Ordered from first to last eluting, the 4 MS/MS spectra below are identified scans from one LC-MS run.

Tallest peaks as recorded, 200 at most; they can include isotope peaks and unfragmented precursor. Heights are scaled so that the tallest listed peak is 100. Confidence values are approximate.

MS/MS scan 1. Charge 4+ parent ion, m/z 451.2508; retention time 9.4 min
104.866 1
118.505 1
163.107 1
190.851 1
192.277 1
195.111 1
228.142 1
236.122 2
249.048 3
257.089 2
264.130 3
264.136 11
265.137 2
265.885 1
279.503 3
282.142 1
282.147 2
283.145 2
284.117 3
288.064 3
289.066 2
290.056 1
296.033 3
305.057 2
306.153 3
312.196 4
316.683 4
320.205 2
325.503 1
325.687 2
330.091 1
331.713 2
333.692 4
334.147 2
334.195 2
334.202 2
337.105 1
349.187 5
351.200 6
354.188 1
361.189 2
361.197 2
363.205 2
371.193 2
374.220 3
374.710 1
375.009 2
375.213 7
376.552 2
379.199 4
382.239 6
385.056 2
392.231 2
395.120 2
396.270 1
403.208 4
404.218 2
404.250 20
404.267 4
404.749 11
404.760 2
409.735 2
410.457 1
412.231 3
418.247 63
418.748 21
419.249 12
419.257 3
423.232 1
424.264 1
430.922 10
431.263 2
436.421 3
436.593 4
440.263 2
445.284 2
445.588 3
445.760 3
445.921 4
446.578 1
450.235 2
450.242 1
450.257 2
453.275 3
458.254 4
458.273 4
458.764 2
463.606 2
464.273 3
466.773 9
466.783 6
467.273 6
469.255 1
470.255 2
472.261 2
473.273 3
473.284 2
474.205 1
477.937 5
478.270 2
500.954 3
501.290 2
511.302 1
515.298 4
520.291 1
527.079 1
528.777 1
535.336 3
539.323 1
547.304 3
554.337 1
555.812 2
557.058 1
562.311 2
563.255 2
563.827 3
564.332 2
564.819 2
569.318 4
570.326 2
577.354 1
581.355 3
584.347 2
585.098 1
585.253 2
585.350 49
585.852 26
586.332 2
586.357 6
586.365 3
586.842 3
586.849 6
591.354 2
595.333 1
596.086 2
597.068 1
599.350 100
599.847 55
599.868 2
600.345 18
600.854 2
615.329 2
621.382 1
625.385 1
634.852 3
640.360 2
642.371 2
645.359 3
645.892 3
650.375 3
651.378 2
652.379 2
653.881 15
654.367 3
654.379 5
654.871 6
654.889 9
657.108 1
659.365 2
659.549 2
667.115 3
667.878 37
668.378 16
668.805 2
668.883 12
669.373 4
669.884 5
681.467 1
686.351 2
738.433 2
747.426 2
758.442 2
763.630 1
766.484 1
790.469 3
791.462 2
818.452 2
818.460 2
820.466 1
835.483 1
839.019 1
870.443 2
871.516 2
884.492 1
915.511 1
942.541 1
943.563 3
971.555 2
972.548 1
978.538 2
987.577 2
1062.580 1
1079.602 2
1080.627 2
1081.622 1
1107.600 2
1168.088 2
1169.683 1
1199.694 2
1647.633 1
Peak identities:
* 195.111 = int. PP
* 228.142 = b2
* 264.136 = int. PPS-H2O
* 265.137 = int. PPS-H2O iso1
* 282.147 = int. PPS
* 306.153 = int. PAH
* 325.687 = b6-NH3^2
* 334.202 = b6^2
* 363.205 = int. PAPP
* 371.193 = y4
* 374.220 = b7-NH3^2
* 379.199 = int. PPPS
* 396.270 = a4
* 403.208 = int. PPAH
* 409.735 = b8-NH3^2
* 412.231 = int. SRPA
* 418.247 = b8^2
* 418.748 = b8^2 iso1
* 419.249 = b8^2 iso2
* 424.264 = b4
* 440.263 = int. RPVS
* 445.588 = b13^3
* 445.921 = b13^3 iso1
* 458.254 = b9-NH3^2
* 466.773 = b9^2
* 467.273 = b9^2 iso1
* 477.937 = b14^3
* 478.270 = b14^3 iso1
* 511.302 = b5
* 515.298 = b10^2
* 563.827 = b11^2
* 564.332 = b11^2 iso1
* 599.350 = b12^2
* 599.847 = b12^2 iso1
* 600.345 = b12^2 iso2
* 650.375 = b6-NH3
* 651.378 = b6-NH3 iso1
* 659.365 = b13-NH3^2
* 667.878 = b13^2
* 668.378 = b13^2 iso1
* 668.883 = b13^2 iso2
* 747.426 = b7-NH3
* 818.452 = b8-NH3
* 835.483 = b8
* 870.443 = y9
* 915.511 = b9-NH3
Likeliest peptide: ARPVSRPAPPPAHPPPSA
Reliability: highly likely
Alternatives: -
Precursor mass error: -0.4 ppm | Bond coverage: 11 of 17 | Protein: Coiled-coil-helix-coiled-coil-helix domain containing 10 (Chchd10, Q7TNL9)

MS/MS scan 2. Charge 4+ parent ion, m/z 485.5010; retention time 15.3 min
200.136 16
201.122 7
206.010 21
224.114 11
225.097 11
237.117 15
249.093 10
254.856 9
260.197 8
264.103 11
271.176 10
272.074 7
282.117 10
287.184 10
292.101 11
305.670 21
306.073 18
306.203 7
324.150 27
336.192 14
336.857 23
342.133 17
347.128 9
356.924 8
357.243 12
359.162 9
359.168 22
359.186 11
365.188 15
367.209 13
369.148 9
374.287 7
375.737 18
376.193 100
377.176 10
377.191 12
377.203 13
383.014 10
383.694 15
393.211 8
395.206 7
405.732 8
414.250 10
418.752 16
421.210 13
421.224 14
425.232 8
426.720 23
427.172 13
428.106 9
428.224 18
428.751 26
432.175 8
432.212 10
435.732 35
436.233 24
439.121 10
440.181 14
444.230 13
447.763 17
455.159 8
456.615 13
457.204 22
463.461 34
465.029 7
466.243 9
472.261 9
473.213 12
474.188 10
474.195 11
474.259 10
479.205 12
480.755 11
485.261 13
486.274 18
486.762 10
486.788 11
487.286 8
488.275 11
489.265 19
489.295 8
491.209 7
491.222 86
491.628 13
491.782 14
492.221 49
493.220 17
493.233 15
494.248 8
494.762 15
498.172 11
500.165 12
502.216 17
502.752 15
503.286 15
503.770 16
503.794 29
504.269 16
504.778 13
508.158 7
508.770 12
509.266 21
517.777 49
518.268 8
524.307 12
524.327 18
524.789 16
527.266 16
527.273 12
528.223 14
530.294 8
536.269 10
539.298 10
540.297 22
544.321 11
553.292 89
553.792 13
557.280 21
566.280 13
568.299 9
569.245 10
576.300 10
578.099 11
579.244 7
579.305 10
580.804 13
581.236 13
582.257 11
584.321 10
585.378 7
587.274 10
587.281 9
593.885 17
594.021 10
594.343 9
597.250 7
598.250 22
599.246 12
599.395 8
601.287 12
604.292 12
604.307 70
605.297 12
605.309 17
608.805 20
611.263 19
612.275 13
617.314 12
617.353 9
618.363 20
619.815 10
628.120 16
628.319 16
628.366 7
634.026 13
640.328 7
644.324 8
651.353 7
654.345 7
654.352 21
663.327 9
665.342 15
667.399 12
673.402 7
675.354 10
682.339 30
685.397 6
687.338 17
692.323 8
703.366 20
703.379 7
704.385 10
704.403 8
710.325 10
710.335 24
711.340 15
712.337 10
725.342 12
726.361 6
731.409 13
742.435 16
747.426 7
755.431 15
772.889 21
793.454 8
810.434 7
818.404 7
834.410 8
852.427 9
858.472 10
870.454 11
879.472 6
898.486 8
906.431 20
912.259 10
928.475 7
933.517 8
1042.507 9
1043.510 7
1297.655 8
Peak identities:
* 282.117 = b3
* 305.670 = b6^2
* 359.168 = y3-NH3
* 367.209 = a4
* 376.193 = y3
* 377.191 = y10^3
* 395.206 = b4
* 405.732 = b8^2
* 444.230 = y8-H2O^2
* 473.213 = y4-H2O
* 474.195 = y4-NH3
* 491.222 = y4
* 492.221 = y4 iso1
* 493.220 = y4 iso2
* 508.770 = b10-H2O^2
* 509.266 = b10-NH3^2
* 517.777 = b10^2
* 553.292 = b11^2
* 553.792 = b11^2 iso1
* 587.281 = y5-NH3
* 604.307 = y5
* 605.309 = y5 iso1
* 665.342 = y12^2
* 703.366 = y6
* 772.889 = y14^2
* 810.434 = b8
* 834.410 = y7
* 879.472 = b9-H2O
* 1042.507 = y9
* 1043.510 = y9 iso1
Likeliest peptide: GHSLKSSLSHAMVIDSRN
Reliability: almost certain
Alternatives: -
Precursor mass error: +0.4 ppm | Bond coverage: 11 of 17 | Protein: Sorting and assembly machinery component 50 homolog (Samm50, Q8BGH2)

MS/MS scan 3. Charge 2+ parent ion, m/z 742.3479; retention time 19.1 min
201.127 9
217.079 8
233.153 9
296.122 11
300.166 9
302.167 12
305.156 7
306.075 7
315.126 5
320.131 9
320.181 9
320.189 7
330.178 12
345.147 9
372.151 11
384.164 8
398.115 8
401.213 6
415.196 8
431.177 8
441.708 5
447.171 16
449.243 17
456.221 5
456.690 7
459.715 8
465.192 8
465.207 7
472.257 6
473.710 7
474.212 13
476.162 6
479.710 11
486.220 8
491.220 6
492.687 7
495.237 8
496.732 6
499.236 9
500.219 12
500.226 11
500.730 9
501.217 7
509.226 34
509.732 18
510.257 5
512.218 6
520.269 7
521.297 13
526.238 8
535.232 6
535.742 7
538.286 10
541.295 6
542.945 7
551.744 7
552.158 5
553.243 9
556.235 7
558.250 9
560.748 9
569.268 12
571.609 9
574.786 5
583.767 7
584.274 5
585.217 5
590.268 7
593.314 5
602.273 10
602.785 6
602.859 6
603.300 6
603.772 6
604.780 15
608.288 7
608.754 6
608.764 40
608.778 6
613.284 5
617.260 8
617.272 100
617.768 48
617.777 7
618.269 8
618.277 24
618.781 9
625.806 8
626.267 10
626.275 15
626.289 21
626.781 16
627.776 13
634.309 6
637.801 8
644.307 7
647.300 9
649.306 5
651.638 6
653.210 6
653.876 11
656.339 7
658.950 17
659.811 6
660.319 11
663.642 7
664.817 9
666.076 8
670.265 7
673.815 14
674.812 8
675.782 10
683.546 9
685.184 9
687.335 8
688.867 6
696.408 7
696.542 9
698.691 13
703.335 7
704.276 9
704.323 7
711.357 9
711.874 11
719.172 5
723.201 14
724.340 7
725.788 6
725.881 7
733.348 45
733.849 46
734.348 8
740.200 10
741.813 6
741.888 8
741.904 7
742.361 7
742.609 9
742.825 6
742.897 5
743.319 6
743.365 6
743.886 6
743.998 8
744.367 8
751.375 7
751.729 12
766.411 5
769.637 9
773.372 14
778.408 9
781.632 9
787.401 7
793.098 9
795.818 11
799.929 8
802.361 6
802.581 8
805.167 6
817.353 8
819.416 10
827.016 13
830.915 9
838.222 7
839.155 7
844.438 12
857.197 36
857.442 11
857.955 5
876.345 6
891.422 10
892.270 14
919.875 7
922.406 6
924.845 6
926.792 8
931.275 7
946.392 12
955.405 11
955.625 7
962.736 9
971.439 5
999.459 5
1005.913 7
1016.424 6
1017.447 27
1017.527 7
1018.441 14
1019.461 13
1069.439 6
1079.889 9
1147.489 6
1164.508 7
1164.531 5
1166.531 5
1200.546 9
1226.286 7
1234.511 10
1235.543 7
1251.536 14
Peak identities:
* 217.079 = b2
* 233.153 = y2
* 302.167 = y3-H2O
* 320.181 = y3
* 372.151 = int. QNE
* 447.171 = b4
* 449.243 = y4-H2O
* 465.192 = b8-NH3^2
* 473.710 = b8^2
* 500.226 = b9-H2O^2
* 500.730 = b9-H2O^2 iso1
* 509.226 = b9^2
* 509.732 = b9^2 iso1
* 510.257 = y9-H2O^2
* 520.269 = y5-H2O
* 538.286 = y5
* 617.272 = b11-H2O^2
* 617.777 = b11-H2O^2 iso1
* 626.275 = b11^2
* 626.781 = b11^2 iso1
* 634.309 = y11^2
* 673.815 = b12-H2O^2
* 733.348 = p-H2O^2
* 733.849 = p-H2O^2 iso1
* 734.348 = p-H2O^2 iso2
* 891.422 = y8-H2O
* 1017.447 = b9
* 1147.489 = b10-NH3
* 1164.508 = b10
* 1234.511 = b11-NH3
* 1251.536 = b11
Likeliest peptide: SEETKQNEAFSLT
Reliability: almost certain
Alternatives: -
Precursor mass error: -1.7 ppm | Bond coverage: 6 of 12 | Protein: Complement C3 (C3, P01027)

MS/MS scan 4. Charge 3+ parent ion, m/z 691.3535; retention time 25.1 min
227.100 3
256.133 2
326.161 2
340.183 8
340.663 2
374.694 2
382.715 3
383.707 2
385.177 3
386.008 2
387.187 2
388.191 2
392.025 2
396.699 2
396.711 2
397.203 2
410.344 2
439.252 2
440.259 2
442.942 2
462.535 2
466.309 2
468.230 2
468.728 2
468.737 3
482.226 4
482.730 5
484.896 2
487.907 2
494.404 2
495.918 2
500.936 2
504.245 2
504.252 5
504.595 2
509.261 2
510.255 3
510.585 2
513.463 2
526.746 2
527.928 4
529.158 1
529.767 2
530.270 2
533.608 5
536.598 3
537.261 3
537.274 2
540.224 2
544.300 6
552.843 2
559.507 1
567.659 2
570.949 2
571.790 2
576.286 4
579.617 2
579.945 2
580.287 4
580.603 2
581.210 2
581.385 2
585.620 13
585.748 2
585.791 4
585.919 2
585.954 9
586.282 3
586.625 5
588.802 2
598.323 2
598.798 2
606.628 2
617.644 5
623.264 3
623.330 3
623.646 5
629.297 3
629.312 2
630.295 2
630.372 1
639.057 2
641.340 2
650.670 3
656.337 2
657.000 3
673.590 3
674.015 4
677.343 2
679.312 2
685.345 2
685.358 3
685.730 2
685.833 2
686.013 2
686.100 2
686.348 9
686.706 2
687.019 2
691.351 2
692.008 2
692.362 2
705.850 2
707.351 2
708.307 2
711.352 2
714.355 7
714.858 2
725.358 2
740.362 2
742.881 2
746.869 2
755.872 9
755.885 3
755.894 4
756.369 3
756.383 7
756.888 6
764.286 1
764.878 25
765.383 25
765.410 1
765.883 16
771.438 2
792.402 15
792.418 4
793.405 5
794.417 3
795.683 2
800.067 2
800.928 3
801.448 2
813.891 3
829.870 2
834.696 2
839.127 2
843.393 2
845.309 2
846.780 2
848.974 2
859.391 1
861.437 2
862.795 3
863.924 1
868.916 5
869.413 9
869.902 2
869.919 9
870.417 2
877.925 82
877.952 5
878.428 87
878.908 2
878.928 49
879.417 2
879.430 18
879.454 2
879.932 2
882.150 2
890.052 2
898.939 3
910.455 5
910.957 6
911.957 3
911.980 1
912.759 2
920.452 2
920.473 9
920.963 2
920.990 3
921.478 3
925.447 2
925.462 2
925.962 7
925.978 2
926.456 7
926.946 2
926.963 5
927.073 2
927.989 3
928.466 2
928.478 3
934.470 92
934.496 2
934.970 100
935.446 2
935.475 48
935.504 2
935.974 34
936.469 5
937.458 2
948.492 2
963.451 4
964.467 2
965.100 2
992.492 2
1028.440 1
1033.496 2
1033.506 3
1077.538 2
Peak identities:
* 227.100 = int. PE
* 388.191 = int. SRSG
* 396.699 = b7^2
* 397.203 = b7^2 iso1
* 439.252 = int. PELV
* 544.300 = y5
* 585.791 = b11^2
* 629.297 = b12^2
* 677.343 = b13-NH3^2
* 679.312 = b6
* 685.345 = p-H2O^3
* 685.833 = b13^2
* 691.351 = p^3
* 705.850 = b14-NH3^2
* 714.355 = b14^2
* 714.858 = b14^2 iso1
* 755.872 = b15-H2O^2
* 756.369 = b15-H2O^2 iso1
* 764.878 = b15^2
* 765.383 = b15^2 iso1
* 765.883 = b15^2 iso2
* 792.402 = b7
* 793.405 = b7 iso1
* 868.916 = b17-H2O^2
* 869.413 = b17-NH3^2
* 869.919 = b17-NH3^2 iso1
* 870.417 = b17-NH3^2 iso2
* 877.925 = b17^2
* 878.428 = b17^2 iso1
* 878.928 = b17^2 iso2
* 879.430 = b17^2 iso3
* 920.473 = y18-NH3^2
* 925.462 = b18-H2O^2
* 925.962 = b18-NH3^2
* 926.456 = b18-NH3^2 iso1
* 926.963 = b18-NH3^2 iso2
* 934.470 = b18^2
* 934.970 = b18^2 iso1
* 935.475 = b18^2 iso2
* 935.974 = b18^2 iso3
* 1033.506 = b10
Likeliest peptide: QSRSGYIPSGHSLGTPELVS
Reliability: highly likely
Alternatives: -
Precursor mass error: +2.5 ppm | Bond coverage: 10 of 19 | Protein: Tensin-1 (Tns1, E9Q0S6)

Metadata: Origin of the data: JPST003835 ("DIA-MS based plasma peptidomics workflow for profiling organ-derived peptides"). The origin of the sample is Mus musculus. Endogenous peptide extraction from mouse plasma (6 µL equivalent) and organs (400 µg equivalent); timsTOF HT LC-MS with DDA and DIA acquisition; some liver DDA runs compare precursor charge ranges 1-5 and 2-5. Recorded for this sample: material: kidney; extract: endogenous peptide extract. These are peptides measured without any protease digest. The peptides were measured on timsTOF HT.